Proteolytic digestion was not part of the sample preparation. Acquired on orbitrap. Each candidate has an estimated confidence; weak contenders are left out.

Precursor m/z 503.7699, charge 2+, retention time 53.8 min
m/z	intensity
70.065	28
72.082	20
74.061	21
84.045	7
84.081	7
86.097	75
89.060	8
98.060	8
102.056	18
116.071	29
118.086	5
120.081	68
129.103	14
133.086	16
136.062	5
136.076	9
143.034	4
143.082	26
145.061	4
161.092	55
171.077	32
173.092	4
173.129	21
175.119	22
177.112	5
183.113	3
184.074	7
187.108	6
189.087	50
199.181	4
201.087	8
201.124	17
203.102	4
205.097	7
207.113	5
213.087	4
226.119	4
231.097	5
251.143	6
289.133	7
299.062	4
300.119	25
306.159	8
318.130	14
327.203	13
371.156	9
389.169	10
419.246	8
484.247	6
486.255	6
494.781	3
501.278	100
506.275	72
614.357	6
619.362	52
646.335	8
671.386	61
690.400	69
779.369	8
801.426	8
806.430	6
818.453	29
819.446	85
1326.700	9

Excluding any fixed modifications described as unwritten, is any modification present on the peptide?
None.

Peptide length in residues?
9 residues in total.

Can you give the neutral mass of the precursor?
Mass (neutral) 1005.525 Da, computed as (m/z − 1.00728) × 2.

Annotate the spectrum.
m/z 501.28: y4
m/z 86.10: L/I immonium
m/z 120.08: F immonium
m/z 671.39: y6
m/z 161.09: a2
m/z 189.09: b2
m/z 171.08: b2-H2O
m/z 818.45: y7
m/z 70.07: P immonium
m/z 175.12: y1
m/z 74.06: a1
m/z 801.43: y7-NH3
m/z 84.05: Q-NH3 immonium
m/z 205.10: int FG
m/z 484.25: y4-NH3
m/z 251.14: y4++
m/z 614.36: y5
m/z 226.12: int PQ

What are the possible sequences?
TSFGLPQTR
Match confidence: confident, 99%
Another precursor seems to contribute: STEAISIMR/2 at m/z 504.26, with y2 306.16, b3 318.13, b4 389.17, y3 419.25, y4 506.28, y5 619.36, y6 690.40, y7 819.45